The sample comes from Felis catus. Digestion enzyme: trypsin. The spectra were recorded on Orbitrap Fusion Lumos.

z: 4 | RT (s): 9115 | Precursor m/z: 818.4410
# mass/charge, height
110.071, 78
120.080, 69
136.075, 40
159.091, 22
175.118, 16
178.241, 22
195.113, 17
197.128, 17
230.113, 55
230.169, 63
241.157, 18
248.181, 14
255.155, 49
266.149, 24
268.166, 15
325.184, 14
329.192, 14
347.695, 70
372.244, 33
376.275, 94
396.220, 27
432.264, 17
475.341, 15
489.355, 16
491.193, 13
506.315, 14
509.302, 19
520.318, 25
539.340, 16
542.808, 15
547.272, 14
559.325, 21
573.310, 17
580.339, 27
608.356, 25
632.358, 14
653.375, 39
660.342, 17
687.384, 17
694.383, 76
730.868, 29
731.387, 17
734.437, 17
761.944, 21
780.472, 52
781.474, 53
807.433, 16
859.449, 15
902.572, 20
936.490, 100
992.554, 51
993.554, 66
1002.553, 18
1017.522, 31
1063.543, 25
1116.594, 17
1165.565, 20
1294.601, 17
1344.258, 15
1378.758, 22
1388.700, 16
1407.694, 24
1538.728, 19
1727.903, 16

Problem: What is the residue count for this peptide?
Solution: Its length is 29 residues.

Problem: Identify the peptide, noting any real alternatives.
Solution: (+229.16)-AAHANPPTLLLPVAHMLEGGDPADFAFLR
P(correct): 0.99
Lower-ranked matches: none

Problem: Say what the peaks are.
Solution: {"y1": 175.118, "y5": 653.375, "y8": 936.490, "y11": 1165.565, "y12": 1294.601, "y13": 1407.694, "y14": 1538.728, "b2": 372.244, "b3": 509.302, "b3^2+": 255.155, "b4": 580.339, "b5": 694.383, "b5^2+": 347.695, "b6^2+": 396.220, "b10^2+": 608.356, "b9-H2O^2+": 542.808, "internal-PVA": 268.166, "imm H": 110.071, "imm F": 120.080, "cleaved tag": 230.169}

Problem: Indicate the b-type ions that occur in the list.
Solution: b2, b3, b4, b5, b6 and b10.

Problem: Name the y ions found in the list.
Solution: y1, y5, y8, y11, y12, y13 and y14.

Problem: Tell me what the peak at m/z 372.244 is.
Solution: The peak at m/z 372.244 comes from b2, that is, the first 2 residues (AA), charge 1+.

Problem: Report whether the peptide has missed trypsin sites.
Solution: None.